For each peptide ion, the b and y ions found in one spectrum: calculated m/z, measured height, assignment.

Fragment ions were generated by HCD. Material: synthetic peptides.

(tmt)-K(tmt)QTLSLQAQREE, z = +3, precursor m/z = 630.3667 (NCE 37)
148.060 42 y1
277.103 5 y2
294.218 33 b1^2
358.247 33 b2^2
408.771 75 b3^2
433.204 13 y3
465.313 55 b4^2
508.829 100 b5^2
561.263 11 y4
565.371 57 b6^2
629.400 100 b7^2
632.300 35 y5
664.919 34 b8^2
728.948 14 b9^2
760.358 28 y6
816.534 5 b3
873.442 21 y7
960.474 42 y8
1016.650 5 b5
1073.559 18 y9
1129.734 5 b6
1174.606 15 y10
1302.665 7 y11

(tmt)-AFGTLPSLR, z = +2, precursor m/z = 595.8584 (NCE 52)
175.119 100 y1
288.203 13 y2
301.207 73 b1
375.235 3 y3
448.276 30 b2
472.288 26 y4
505.297 63 b3
585.372 7 y5
606.345 72 b4
719.429 13 b5
743.441 5 y7
890.509 2 y8

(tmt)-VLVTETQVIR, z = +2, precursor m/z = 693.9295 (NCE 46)
175.119 100 y1
288.203 18 y2
329.239 100 b1
387.271 11 y3
442.323 89 b2
515.330 9 y4
541.391 68 b3
616.378 29 y5
642.439 36 b4
745.420 7 y6
771.481 39 b5
846.468 12 y7
872.529 15 b6
945.536 10 y8
1000.588 5 b7
1058.620 13 y9

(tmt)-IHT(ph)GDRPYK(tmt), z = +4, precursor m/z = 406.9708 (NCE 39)
240.660 9 b2^2
318.700 5 y3^2
343.254 52 b1
376.276 100 y1
396.750 17 y4^2
454.264 3 y5^2
480.313 7 b2
482.774 34 y6^2
539.339 11 y2
636.392 21 y3

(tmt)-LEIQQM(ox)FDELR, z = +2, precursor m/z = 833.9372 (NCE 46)
175.119 63 y1
288.203 50 y2
343.254 40 b1
417.246 36 y3
472.297 100 b2
532.273 4 y4
585.381 35 b3
679.341 6 y5
713.440 25 b4
841.498 7 b5

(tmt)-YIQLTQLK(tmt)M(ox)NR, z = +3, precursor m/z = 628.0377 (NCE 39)
175.119 57 y1
289.162 26 y2
393.234 100 b1
436.197 2 y3
506.318 82 b2
634.376 98 b3
723.958 20 b8^2
745.440 5 y10^2
747.460 33 b4
793.455 3 y4
797.476 5 b9^2
848.508 18 b5
854.497 3 b10^2
976.567 15 b6
1089.651 7 b7
1489.872 2 y10

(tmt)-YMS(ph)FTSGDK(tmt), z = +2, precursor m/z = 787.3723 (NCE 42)
376.276 100 y1
393.234 62 b1
491.303 10 y2
524.274 22 b2
548.324 14 y3
635.356 19 y4
736.404 13 y5
883.472 6 y6

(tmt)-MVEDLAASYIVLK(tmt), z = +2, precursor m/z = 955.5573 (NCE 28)
361.211 45 b1
376.276 90 y1
460.279 36 b2
489.360 67 y2
588.428 43 y3
589.322 32 b3
701.512 20 y4
704.349 100 b4
817.433 41 b5
864.576 22 y5
888.470 52 b6
951.608 32 y6
959.507 40 b7
1022.645 36 y7
1046.539 20 b8
1093.682 28 y8
1206.766 43 y9
1209.602 13 b9
1321.793 15 y10
1322.686 24 b10
1421.755 18 b11
1450.835 13 y11
1534.839 6 b12
1549.904 8 y12

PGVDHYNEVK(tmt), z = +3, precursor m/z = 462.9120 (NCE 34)
155.081 22 b2
253.622 13 b5^2
254.150 4 b3
335.153 5 b6^2
369.177 16 b4
376.276 100 y1
392.175 12 b7^2
456.696 4 b8^2
475.344 49 y2
506.236 31 b5
509.780 7 y6^2
567.293 5 y7^2
604.387 25 y3
645.338 10 y9^2
669.299 5 b6
718.430 37 y4
783.342 4 b7
881.493 21 y5
912.385 3 b8

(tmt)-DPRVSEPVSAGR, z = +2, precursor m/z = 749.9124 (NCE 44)
175.119 29 y1
232.140 5 y2
303.178 6 y3
345.197 35 b1
390.210 8 y4
457.251 2 b6^2
489.278 2 y5
505.777 3 b7^2
529.291 7 y10^2
555.311 1 b8^2
577.817 100 y11^2
586.331 49 y6
598.351 1 b3
598.827 1 b9^2
715.373 4 y7
802.405 18 y8
901.474 20 y9

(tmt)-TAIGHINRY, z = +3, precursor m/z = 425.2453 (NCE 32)
182.081 3 y1
331.218 13 b1
338.182 2 y2
351.688 20 y5^2
355.213 13 b5^2
380.198 6 y6^2
402.255 80 b2
452.225 41 y3
468.777 2 b7^2
472.259 1 y8^2
515.339 29 b3
565.309 84 y4
572.361 100 b4
702.368 12 y5
709.419 7 b5
759.390 24 y6
872.474 2 y7
943.511 2 y8

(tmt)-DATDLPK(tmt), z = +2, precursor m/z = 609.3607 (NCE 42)
345.197 27 b1
376.276 19 y1
416.234 11 b2
473.328 69 y2
517.282 7 b3
586.413 28 y3
632.309 100 b4
701.440 3 y4
745.393 23 b5
802.487 6 y5
873.524 6 y6

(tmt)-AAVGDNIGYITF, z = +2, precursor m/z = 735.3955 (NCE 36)
166.086 12 y1
267.134 17 y2
301.207 5 b1
372.244 9 b2
471.313 17 b3
528.334 6 b4
643.361 34 b5
757.404 95 b6
870.488 22 b7
927.510 100 b8
1090.573 30 b9
1203.657 2 b10